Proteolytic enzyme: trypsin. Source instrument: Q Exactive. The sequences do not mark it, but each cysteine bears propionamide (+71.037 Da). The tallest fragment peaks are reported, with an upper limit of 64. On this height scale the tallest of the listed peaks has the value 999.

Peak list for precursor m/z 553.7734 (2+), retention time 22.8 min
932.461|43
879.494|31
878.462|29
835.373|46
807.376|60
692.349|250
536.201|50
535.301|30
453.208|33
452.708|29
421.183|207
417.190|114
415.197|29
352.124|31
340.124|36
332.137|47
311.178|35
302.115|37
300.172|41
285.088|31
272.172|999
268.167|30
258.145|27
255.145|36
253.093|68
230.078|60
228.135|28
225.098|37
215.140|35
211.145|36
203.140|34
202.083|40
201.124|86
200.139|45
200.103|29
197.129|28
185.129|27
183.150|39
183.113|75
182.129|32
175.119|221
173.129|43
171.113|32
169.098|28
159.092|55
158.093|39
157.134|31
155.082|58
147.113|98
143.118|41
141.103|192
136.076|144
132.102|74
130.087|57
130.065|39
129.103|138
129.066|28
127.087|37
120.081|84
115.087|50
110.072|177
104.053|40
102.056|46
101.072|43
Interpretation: IWDPAHDPR
Conf.: 0.95
Modifications: none; Chemical formula: C50H71N15O14; Matched intensity: 53%; Backbone bonds with an ion: 4 of 8; Measured neutral mass: 1105.532 Da; Stretches of unproven order: I1-W2, P4-D7
Annotated peaks: 110.072 is H immonium, 141.103 is int PA-CO, 158.093 is y1-NH3, 159.092 is W immonium, 169.098 is int PA, 175.119 is y1, 225.098 is int HD-CO, 253.093 is int HD, 255.145 is y2-NH3, 272.172 is y2, 300.172 is b2, 302.115 is int WD, 415.197 is b3, 421.183 is int DPAH, 692.349 is y6, 807.376 is y7, 835.373 is b7